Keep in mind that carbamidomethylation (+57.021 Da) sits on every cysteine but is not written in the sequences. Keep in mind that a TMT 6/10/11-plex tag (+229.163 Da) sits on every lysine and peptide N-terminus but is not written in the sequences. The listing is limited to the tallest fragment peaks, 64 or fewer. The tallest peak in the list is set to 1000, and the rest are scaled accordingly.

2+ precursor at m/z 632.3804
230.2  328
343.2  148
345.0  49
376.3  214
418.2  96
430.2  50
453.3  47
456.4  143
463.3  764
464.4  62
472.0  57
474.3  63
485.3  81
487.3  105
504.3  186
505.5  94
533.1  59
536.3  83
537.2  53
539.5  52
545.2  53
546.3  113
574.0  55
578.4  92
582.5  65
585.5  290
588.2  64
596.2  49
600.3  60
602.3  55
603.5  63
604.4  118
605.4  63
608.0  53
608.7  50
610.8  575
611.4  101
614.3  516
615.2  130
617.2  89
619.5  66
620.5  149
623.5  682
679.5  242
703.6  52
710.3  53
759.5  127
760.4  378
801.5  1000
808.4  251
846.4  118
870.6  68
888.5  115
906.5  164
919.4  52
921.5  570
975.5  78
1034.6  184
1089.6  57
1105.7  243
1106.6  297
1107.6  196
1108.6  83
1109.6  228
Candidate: LLETDSK (confidence 80%); or LIETDSK (confidence 20%)
Observed mass: 1262.746 Da
Fragment ions, taking the likeliest candidate:
* 343.2 = b1
* 376.3 = y1
* 456.4 = b2
* 463.3 = y2
* 464.4 = y2+i
* 578.4 = y3
* 585.5 = b3
* 623.5 = precursor-18^2
* 679.5 = y4
* 801.5 = b5
* 808.4 = y5
* 870.6 = b6-18
* 888.5 = b6
* 921.5 = y6

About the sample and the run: The sample was sourced from Homo sapiens. Cleaved with trypsin. Acquisition details: instrument Orbitrap Fusion Lumos, fragmentation CID. MS2 resolution: low (0.5 m/z tolerance).